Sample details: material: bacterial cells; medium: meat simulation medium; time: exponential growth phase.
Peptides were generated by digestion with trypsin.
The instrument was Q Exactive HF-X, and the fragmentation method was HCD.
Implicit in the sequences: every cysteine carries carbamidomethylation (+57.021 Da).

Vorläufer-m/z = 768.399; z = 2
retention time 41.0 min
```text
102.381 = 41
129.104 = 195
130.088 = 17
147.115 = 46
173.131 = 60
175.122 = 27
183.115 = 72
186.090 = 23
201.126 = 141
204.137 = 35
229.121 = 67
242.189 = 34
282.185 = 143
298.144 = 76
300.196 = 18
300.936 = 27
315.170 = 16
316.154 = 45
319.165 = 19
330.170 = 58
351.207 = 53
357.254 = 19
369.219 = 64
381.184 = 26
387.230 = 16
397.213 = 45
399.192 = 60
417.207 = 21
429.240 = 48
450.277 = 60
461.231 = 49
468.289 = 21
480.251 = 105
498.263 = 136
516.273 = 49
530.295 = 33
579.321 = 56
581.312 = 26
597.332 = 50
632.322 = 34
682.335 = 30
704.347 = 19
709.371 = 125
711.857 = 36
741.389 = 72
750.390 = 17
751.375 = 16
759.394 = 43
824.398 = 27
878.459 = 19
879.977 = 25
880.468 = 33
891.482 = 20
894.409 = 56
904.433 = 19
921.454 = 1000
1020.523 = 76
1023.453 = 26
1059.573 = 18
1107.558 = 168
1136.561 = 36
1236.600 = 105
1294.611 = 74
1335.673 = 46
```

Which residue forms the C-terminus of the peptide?
Arginine, written R.

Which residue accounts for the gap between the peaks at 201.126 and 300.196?
The gap amounts to 99.070; the matching residue is valine (V) at residue mass 99.068.

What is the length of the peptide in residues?
It contains 14 residues.

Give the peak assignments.
175.122 → y1
581.312 → y5
709.371 → y6
824.398 → y7
921.454 → y8
461.231 → y8++
1020.523 → y9
1107.558 → y10
1236.600 → y11
1335.673 → y12
201.126 → b2
300.196 → b3
429.240 → b4
516.273 → b5
904.433 → y8-NH3
183.115 → b2-H2O
282.185 → b3-H2O
498.263 → b5-H2O
597.332 → b6-H2O
173.131 → a2
759.394 → precursor-H2O++
186.090 → internal-QG
229.121 → internal-VE
298.144 → internal-VES-H2O
316.154 → internal-VES
330.170 → internal-TVE
399.192 → internal-SVPD

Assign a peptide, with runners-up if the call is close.
VTVESVPDQGTTFR
Probability correct: 0.99
Runners-up: none close

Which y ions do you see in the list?
y1, y5, y6, y7, y8, y9, y10, y11 and y12.

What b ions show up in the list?
b2, b3, b4 and b5.